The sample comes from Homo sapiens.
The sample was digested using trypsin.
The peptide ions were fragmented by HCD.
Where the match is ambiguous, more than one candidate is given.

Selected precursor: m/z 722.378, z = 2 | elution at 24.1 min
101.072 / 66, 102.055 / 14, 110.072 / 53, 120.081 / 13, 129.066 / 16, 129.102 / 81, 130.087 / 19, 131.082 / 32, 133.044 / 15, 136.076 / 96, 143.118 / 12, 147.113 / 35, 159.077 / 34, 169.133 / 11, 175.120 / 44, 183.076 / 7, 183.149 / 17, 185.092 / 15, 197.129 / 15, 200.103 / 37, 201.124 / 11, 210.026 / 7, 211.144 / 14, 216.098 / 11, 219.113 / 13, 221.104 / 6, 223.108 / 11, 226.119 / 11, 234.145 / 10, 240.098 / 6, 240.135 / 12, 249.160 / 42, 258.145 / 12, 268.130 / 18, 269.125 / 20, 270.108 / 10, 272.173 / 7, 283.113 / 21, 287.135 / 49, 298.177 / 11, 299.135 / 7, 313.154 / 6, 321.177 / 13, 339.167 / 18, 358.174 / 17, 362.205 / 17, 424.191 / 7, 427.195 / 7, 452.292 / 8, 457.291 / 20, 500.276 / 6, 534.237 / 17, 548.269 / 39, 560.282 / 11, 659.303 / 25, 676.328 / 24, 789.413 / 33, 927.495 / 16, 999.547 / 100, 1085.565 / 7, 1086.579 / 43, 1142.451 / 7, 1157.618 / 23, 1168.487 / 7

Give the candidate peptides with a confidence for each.
SAQASPLLQGESQK, very strong

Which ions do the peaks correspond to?
y1+ at 147.113, y3+ at 362.205, y5+ at 548.269, y6+ at 676.328, y7+ at 789.413, y9+ at 999.547, y9++ at 500.276, y10+ at 1086.579, y11+ at 1157.618, b2+ at 159.077, b3+ at 287.135, b4+ at 358.174, y1-H2O+ at 129.102, y1-NH3+ at 130.087, y2-NH3+ at 258.145, y6-NH3+ at 659.303, b3-H2O+ at 269.125, b3-NH3+ at 270.108, b5-H2O+ at 427.195, a2+ at 131.082, SPL internal at 298.177, Imm-Q at 101.072, Imm-E at 102.055

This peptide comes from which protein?
Rotatin (RTTN, Q86VV8), residues 604 to 617.